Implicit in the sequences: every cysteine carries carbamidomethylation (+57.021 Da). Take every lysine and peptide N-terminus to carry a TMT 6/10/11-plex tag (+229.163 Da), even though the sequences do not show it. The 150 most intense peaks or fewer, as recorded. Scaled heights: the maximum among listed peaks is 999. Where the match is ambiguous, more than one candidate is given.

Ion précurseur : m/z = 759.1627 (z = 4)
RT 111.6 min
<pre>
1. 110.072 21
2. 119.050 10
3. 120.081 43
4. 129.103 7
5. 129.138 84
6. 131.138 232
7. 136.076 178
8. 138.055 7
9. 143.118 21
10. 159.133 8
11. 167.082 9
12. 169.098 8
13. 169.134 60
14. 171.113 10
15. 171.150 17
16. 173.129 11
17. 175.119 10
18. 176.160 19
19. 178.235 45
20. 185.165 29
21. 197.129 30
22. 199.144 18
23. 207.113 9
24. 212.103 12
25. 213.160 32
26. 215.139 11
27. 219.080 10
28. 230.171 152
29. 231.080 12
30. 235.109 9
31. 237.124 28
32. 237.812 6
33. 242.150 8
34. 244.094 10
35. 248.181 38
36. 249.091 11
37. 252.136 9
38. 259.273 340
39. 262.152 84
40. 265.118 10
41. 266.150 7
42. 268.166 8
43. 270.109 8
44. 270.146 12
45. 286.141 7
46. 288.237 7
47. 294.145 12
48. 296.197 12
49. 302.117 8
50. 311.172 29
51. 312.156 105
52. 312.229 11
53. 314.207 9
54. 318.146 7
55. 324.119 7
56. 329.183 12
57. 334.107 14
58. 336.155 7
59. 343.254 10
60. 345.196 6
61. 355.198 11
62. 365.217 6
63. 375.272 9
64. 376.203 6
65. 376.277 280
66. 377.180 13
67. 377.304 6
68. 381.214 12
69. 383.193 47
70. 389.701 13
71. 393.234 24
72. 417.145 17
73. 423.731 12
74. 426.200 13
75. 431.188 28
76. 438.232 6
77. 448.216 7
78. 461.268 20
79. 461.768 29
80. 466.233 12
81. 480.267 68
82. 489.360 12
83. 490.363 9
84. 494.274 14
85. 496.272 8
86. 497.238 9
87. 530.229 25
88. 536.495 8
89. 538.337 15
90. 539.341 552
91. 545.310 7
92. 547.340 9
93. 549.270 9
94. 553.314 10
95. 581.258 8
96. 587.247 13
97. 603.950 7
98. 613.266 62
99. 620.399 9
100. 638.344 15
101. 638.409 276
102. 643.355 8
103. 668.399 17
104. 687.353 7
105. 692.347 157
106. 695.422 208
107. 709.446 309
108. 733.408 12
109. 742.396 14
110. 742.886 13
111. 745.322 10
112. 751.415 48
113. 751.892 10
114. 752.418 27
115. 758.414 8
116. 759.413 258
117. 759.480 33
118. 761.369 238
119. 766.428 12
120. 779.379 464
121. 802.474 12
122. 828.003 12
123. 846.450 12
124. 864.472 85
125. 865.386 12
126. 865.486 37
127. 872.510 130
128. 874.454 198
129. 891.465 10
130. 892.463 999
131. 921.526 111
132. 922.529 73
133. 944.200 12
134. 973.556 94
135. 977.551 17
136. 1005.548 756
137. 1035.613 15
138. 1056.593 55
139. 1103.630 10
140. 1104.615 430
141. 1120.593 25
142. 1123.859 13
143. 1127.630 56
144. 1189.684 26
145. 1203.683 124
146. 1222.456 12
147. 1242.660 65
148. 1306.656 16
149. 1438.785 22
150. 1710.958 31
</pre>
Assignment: YSPDSIIVVLTNPVDAM(ox)TYAVYK
ID confidence: near certain
Other contenders: none close
Modified residues: oxidation on M17 | Precursor mass error: +1.0 ppm | Backbone bonds with an ion: 17 of 22 | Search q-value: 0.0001 | Protein's organism: Bacillus subtilis | Measured neutral mass: 3032.622 Da
Marked peaks: 129.138: reporter; 131.138: reporter; 136.076: imm Y; 143.118: internal AV-CO; 169.134: internal PV-CO; 171.113: internal AV; 171.150: internal VV-CO; 185.165: internal IV-CO; 197.129: internal PV; 199.144: internal VV; 207.113: internal YA-CO; 212.103: internal NP; 213.160: internal IV; 215.139: internal LT; 219.080: internal AM(ox); 230.171: intact tag; 231.080: internal M(ox)T-H2O; 235.109: internal YA; 237.124: internal TY-CO; 249.091: internal M(ox)T; 265.118: internal TY; 286.141: internal VDA; 296.197: internal SII-H2O; 311.172: internal NPV; 312.156: internal PVD; 312.229: internal IVV; 314.207: internal SII; 318.146: internal TYA-H2O; 329.183: internal LTN; 334.107: internal DAM(ox); 336.155: internal TYA; 376.277: y1; 383.193: internal PVDA; 393.234: b1; 426.200: internal NPVD; 480.267: b2; 497.238: internal YAVY; 530.229: internal PVDAM(ox); 539.341: y2; 620.399: y3-H2O; 638.409: y3; 692.347: b4; 709.446: y4; 742.886: y11-H2O++; 751.892: y11++; 761.369: b5-H2O; 779.379: b5; 864.472: a6; 872.510: y5; 874.454: b6-H2O; 892.463: b6; 973.556: y6; 977.551: a7; 1005.548: b7; 1056.593: y7-CH4SO; 1104.615: b8; 1120.593: y7; 1127.630: y8-CH4SO; 1203.683: b9; 1242.660: y9-CH4SO; 1306.656: y9; 1438.785: y11-CH4SO; 1710.958: b14-NH3

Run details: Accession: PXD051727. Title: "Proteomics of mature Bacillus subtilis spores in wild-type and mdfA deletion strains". The sample analysed here came from Bacillus subtilis PY79. The study asks how metabolic differentiation during sporulation, which depends on the mdfA (yjbA) gene, affects the proteome of mature Bacillus subtilis spores. Wild-type and mdfA deletion spores were labelled with two TMT10plex tags (129C and 130N), combined, and split into eight high-pH reversed-phase fractions. Spores lysed in 8 M urea, reduced with TCEP, alkylated with chloroacetamide, digested with LysC and trypsin, C18 desalted, TMT10plex labelled, high-pH reversed-phase fractionated into 8 fractions; nano-UPLC C18 with Orbitrap Fusion Lumos HCD data-dependent acquisition. Proteins were proteolysed with trypsin.